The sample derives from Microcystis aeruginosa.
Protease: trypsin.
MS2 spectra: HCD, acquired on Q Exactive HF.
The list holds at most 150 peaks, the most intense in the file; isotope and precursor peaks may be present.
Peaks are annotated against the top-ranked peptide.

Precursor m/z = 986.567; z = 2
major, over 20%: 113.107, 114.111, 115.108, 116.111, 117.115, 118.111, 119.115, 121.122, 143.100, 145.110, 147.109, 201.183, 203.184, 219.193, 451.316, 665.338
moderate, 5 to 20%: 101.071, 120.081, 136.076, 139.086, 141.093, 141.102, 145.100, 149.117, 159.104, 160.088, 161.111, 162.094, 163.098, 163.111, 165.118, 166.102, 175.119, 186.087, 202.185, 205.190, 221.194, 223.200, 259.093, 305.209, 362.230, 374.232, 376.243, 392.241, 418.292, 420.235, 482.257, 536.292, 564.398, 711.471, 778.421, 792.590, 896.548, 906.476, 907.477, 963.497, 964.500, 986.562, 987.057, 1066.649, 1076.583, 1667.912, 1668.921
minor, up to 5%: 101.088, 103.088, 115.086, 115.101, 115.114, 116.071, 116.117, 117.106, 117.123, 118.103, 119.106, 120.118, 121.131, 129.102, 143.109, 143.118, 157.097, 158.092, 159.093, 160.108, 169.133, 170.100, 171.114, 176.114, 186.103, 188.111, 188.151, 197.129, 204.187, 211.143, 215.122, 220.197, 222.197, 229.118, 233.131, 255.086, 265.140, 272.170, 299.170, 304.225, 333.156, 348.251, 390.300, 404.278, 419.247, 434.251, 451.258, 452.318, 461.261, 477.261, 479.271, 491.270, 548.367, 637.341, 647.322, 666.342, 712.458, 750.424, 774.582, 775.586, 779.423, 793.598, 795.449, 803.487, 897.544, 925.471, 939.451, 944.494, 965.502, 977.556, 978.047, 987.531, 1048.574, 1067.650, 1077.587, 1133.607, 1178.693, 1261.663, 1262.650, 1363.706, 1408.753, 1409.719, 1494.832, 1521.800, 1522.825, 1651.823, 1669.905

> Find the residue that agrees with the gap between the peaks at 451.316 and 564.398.
The two peaks differ by 113.082; this matches leucine or isoleucine (L/I), residue mass 113.084.

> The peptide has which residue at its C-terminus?
That is lysine (K).

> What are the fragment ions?
y1	451.32
y2	564.40
y3	711.47
y5	896.55
y7	1066.65
b1	392.24
b2	479.27
b3	536.29
b4	665.34
b5	778.42
b6	906.48
b7	963.50
b8	1076.58
b9	1133.61
b10	1261.66
b12	1521.80
b2-H2O	461.26
b4-H2O	647.32
a4	637.34
a5	750.42
p-H2O++	977.56
p-NH3++	978.05
p++	986.56
internal LQG	299.17
internal GQF	333.16
immonium Q	101.07
intact tag	305.21
reporter	113.11
reporter	114.11
reporter	115.11
reporter	115.11
reporter	116.11
reporter	116.12
reporter	117.11
reporter	117.12
reporter	118.10
reporter	118.11
reporter	119.11
reporter	119.12
reporter	120.12
reporter	121.12
y1 isotope	452.32
b4 isotope	666.34
b5 isotope	779.42
y5 isotope	897.54
b6 isotope	907.48
b7 isotope	964.50
b7 2nd isotope	965.50
p++ isotope	987.06
y7 isotope	1067.65
b8 isotope	1077.59

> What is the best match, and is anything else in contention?
(+304.21)-SSGELQGIGQFLK(+304.21) [almost certain, 99%]

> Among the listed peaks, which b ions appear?
b1, b2, b3, b4, b5, b6, b7, b8, b9, b10 and b12.

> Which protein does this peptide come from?
Allophycocyanin-B (apcD, B0JUJ7), residues 19 to 31.

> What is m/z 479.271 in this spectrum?
m/z: 479.271 | Ion: b2 | Description: the first 2 residues (SS), charge 1+